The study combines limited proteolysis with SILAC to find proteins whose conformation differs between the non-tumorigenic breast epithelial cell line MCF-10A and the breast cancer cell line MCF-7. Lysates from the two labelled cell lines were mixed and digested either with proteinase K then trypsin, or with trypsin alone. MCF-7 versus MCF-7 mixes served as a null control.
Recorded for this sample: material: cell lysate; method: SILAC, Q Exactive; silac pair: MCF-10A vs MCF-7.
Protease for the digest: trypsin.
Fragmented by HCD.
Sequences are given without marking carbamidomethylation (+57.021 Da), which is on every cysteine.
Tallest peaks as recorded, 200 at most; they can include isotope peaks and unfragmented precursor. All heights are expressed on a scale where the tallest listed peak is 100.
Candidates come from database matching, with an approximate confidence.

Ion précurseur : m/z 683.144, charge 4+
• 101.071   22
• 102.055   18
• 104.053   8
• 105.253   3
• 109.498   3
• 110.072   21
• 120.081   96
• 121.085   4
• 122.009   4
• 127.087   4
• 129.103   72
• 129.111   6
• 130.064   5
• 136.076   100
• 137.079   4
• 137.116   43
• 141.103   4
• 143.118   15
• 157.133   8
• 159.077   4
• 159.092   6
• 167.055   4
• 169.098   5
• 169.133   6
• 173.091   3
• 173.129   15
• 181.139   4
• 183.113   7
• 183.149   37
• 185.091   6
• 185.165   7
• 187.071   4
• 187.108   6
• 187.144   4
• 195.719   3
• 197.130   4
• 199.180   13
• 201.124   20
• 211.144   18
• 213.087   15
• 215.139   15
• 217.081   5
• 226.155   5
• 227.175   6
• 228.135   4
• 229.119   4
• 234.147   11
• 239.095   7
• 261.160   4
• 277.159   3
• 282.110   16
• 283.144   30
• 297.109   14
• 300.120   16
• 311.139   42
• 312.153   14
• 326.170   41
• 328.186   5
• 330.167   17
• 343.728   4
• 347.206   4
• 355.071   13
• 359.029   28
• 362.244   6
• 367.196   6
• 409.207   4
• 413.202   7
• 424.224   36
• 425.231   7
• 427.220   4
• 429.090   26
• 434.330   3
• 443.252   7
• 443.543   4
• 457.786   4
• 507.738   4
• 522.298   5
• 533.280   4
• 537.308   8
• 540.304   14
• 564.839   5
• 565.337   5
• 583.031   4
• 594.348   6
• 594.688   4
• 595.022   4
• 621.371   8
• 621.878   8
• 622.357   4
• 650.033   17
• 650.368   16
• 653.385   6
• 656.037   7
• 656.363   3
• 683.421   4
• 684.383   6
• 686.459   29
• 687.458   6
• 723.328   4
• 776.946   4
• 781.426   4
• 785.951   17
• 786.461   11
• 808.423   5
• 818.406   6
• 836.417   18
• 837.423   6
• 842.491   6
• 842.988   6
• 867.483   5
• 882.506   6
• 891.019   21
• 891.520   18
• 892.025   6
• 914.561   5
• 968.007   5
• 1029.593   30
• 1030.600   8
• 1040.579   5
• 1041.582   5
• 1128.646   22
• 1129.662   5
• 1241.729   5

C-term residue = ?
Lysine, i.e. K.

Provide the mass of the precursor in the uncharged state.
In daltons, 2728.547, from (m/z − 1.00728) × 4.

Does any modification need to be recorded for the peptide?
No modification to report.

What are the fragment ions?
y2: 234.147
y3: 362.244
y6: 686.459
y6++: 343.728
y8: 914.561
y8++: 457.786
y9: 1029.593
y10: 1128.646
y10++: 564.839
y11: 1241.729
y11++: 621.371
y14++: 785.951
y15++: 842.491
y16++: 891.019
y16+++: 594.348
b2: 311.139
b3: 424.224
b4: 537.308
b7: 836.417
y1-H2O: 129.103
y14-H2O++: 776.946
y16-NH3++: 882.506
b7-H2O: 818.406
a2: 283.144
a7: 808.423
int PDS-H2O: 282.110
int PDS: 300.120
int LDT-H2O: 312.153
int LPD: 326.170
int LVD: 328.186
int LDT: 330.167
int LPDS: 413.202
int PLDT: 427.220
int LDTL: 443.252
int PLDTL: 540.304
int PLDTLL: 653.385
imm. E: 102.055
imm. F: 120.081
imm. Y: 136.076
imm. F isotope: 121.085
imm. Y isotope: 137.079
b3 isotope: 425.231
y10++ isotope: 565.337
y16+++ isotope: 594.688
y16+++ 2nd isotope: 595.022
y11++ isotope: 621.878
y6 isotope: 687.458
b7 isotope: 837.423
y15++ isotope: 842.988
y16++ isotope: 891.520
y16++ 2nd isotope: 892.025
y9 isotope: 1030.600

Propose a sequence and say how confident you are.
YFILPDSLPLDTLLVDVEPKVKSK
Confidence: 99%
Alternative assignments: n/a

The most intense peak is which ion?
The m/z 136.076 peak is imm. Y, meaning the immonium ion of tyrosine.

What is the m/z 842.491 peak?
m/z 842.491 = y15++; the last 15 residues (LDTLLVDVEPKVKSK), charge 2+.

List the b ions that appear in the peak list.
b2, b3, b4 and b7.

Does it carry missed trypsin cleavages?
2 in total, after K20 and K22.